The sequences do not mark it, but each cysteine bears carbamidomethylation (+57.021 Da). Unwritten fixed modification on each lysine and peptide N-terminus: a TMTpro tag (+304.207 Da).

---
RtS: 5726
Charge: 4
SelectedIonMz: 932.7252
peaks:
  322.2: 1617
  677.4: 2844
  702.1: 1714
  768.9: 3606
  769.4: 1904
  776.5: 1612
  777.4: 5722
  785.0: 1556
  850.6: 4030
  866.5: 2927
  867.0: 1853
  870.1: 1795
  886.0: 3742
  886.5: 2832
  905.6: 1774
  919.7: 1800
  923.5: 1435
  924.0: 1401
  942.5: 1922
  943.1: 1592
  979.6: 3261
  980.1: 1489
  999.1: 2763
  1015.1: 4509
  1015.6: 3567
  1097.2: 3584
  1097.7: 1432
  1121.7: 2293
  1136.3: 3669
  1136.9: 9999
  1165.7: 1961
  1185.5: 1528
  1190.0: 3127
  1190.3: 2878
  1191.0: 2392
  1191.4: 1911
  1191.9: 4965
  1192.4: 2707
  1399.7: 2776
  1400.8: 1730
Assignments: y2 322.2 | b11++ 768.9 | b5 776.5 | y7 777.4 | y12++ 785.0 | b12++ 850.6 | y13++ 866.5 | y20+++ 870.1 | b13++ 886.0 | b6 905.6 | y14++ 923.5 | b14++ 942.5 | y15++ 979.6 | b15++ 999.1 | y16++ 1015.1 | b8 1121.7 | b26+++ 1136.3 | b27+++ 1185.5 | b10 1399.7 | b10 isotope 1400.8
Candidates, best first:
#1 SVSVVETDYDHYALLYSQGSKGPGEDFR	99%
Modified residues: only the fixed ones
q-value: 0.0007
Precursor neutral mass: 3726.872 Da
Specificity: one end was not made by the enzyme

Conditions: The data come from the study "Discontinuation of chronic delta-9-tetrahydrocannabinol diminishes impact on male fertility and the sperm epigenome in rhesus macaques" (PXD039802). The material is from Macaca mulatta. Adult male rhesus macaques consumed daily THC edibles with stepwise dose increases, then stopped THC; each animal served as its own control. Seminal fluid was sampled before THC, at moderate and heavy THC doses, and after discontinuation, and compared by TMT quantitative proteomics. Experimental condition: run type: fraction series; material: seminal fluid; mixed conditions: pre-THC, moderate THC, heavy THC and post-discontinuation samples plus pooled reference. The peptides result from digestion with trypsin. Instrument used: Orbitrap Fusion. Fragment tolerance: 0.5 m/z.